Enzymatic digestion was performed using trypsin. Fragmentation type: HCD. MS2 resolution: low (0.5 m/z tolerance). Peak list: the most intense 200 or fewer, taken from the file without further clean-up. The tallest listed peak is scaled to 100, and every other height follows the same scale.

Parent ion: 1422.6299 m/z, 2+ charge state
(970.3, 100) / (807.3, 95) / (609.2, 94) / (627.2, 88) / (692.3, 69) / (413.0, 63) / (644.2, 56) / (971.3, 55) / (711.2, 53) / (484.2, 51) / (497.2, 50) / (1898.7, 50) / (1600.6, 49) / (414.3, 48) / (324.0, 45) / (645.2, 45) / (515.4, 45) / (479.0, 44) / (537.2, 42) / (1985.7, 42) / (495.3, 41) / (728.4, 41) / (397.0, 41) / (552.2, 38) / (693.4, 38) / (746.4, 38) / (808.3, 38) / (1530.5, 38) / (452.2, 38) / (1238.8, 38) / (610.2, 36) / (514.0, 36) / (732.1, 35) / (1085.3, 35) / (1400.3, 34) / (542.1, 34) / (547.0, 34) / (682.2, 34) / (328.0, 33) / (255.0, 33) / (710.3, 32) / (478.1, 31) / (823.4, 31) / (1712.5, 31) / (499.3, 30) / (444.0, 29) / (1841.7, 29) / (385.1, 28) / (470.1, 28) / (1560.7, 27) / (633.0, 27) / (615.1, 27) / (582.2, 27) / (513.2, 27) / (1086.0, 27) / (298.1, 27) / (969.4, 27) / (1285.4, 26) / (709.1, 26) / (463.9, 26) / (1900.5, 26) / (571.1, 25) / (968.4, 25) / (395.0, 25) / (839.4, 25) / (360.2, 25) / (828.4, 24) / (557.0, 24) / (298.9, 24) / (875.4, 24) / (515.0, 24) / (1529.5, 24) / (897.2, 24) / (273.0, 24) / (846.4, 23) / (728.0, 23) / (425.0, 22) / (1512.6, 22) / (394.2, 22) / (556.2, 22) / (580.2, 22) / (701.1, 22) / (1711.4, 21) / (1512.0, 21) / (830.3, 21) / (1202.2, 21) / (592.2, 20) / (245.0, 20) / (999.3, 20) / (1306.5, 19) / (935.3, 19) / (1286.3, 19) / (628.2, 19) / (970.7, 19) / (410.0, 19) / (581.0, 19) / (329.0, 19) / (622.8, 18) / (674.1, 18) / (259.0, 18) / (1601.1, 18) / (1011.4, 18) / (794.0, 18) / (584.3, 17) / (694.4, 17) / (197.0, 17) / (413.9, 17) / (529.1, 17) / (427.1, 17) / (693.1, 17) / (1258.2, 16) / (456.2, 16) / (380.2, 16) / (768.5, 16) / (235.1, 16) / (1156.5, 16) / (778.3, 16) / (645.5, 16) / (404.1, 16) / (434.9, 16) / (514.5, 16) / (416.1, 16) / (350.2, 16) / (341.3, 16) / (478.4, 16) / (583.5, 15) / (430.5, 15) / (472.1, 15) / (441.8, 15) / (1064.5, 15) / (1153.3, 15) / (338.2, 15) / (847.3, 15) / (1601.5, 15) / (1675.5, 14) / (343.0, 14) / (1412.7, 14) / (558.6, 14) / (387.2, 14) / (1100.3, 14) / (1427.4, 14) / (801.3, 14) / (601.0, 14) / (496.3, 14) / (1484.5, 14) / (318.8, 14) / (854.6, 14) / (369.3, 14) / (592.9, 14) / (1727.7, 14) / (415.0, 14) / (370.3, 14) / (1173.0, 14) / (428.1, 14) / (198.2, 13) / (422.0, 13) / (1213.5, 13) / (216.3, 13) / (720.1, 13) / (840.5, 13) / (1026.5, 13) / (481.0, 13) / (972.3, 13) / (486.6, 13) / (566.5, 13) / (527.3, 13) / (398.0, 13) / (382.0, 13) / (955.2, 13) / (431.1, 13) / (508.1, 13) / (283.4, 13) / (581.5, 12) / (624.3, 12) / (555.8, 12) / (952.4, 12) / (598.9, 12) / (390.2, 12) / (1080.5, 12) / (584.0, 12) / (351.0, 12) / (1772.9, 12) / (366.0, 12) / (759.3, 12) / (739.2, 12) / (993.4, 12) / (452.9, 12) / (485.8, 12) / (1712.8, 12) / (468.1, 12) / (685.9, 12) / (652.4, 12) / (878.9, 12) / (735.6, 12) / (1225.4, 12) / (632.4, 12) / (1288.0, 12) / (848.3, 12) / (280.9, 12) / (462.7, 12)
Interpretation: SGNTATLTISGLQAEDEADYYC[Carbamidomethyl]SSYK [99%]
Modified residues: carbamidomethylation on C22
Calculated mass: 2843.2443 Da
Observed mass: 2843.245 Da
Ions assigned:
* 259.0 = b3
* 343.0 = b4-NH3
* 360.2 = b4
* 397.0 = y3
* 398.0 = y3 M+1
* 431.1 = b5
* 484.2 = y4
* 627.2 = b7-H2O
* 644.2 = y5
* 728.4 = b8-H2O
* 746.4 = b8
* 807.3 = y6
* 808.3 = y6 M+1
* 970.3 = y7
* 1085.3 = y8
* 1156.5 = y9
* 1285.4 = y10
* 1286.3 = y10 M+1
* 1400.3 = y11
* 1529.5 = y12
* 1600.6 = y13
* 1841.7 = y15
* 1898.7 = y16
* 1985.7 = y17